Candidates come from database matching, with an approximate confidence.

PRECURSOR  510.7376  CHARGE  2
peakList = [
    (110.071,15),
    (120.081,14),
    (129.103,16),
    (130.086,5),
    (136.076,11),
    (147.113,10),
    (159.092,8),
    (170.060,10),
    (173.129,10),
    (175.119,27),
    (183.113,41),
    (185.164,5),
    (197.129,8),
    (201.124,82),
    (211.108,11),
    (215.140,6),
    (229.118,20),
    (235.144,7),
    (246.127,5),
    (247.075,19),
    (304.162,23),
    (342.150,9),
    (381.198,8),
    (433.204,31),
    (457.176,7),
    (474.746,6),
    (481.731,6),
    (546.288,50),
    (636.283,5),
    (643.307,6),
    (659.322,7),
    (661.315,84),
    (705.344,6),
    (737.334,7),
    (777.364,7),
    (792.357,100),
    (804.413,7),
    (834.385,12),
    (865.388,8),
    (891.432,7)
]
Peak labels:
175.12  y1
304.16  y2
433.20  y3
546.29  y4
661.32  y5
792.36  y6
891.43  y7
229.12  b2
643.31  y5-H2O
211.11  b2-H2O
342.15  b3-H2O
457.18  b4-H2O
201.12  a2
247.08  int MD
Shortlist: {"EVMDLEER": "99%"}
Chemical formula: C41H69N11O17S
Monoisotopic mass: 1019.4594 Da
Precursor error: +1.3 ppm
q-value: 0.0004
Neutral mass: 1019.461 Da
Residues the ladder does not order: none

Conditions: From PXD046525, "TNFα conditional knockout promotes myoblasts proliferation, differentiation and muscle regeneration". The material is from Mus musculus. The sample: material: primary myoblasts; genotype: floxed control (Tnf flox); time: 2 days differentiation; extract: cytoplasmic protein fraction. Digest: trypsin. Instrument: Orbitrap Exploris 480, HCD.